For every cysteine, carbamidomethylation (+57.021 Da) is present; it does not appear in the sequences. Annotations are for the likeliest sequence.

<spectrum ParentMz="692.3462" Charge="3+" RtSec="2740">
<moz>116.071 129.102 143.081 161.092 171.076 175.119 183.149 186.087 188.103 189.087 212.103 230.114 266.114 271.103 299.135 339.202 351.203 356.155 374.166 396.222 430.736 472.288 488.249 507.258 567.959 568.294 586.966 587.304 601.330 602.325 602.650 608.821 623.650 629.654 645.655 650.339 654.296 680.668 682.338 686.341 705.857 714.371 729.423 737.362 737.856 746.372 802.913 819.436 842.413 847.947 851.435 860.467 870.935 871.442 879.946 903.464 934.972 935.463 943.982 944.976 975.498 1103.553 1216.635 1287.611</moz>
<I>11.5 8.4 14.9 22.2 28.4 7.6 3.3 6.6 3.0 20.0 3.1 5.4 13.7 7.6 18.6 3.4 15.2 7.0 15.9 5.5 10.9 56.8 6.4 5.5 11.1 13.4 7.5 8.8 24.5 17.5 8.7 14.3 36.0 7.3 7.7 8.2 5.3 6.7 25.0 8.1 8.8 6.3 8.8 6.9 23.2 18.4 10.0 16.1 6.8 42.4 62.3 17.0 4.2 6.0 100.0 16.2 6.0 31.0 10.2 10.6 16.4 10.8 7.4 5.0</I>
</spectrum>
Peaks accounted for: 879.946 -> y15++ | 851.435 -> y14++ | 472.288 -> y4 | 847.947 -> y15-CH4SO++ | 935.463 -> y16-NH3++ | 171.076 -> b2-H2O | 682.338 -> y11++ | 601.330 -> y5 | 737.856 -> b13++ | 161.092 -> a2 | 189.087 -> b2 | 299.135 -> b3-H2O | 746.372 -> y12++ | 860.467 -> y7 | 975.498 -> y8 | 819.436 -> y14-CH4SO++ | 374.166 -> b4 | 608.821 -> y10++ | 430.736 -> y7++ | 1103.553 -> y9 | 943.982 -> y16++ | 802.913 -> y13++ | 729.423 -> y6 | 587.304 -> y15+++ isotope | 650.339 -> y11-CH4SO++ | 686.341 -> precursor-H2O+++ | 175.119 -> y1 | 586.966 -> y15+++ | 1216.635 -> y10 | 629.654 -> y16+++ | 356.155 -> b4-H2O | 737.362 -> y12-H2O++ | 186.087 -> QG internal | 488.249 -> y8++ | 714.371 -> y12-CH4SO++ | 871.442 -> y15-NH3++ | 934.972 -> y16-H2O++ | 396.222 -> QGPL internal | 230.114 -> TQ internal | 870.935 -> y15-H2O++ | 339.202 -> PLQ internal | 212.103 -> TQ-H2O internal
Ranking:
- STQGPLQM[Oxidation]LQDMKEPLSR (0.99)
Chemical formula: C86H147N25O30S2; Calculated mass: 2074.0187 Da; Mass error: -0.9 ppm; Explained intensity: 75%; Bonds covered: 14 of 17; Observed mass: 2074.017 Da

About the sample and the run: Organism: Homo sapiens. Peptides were produced with trypsin as the protease. The peptide ions were fragmented by HCD.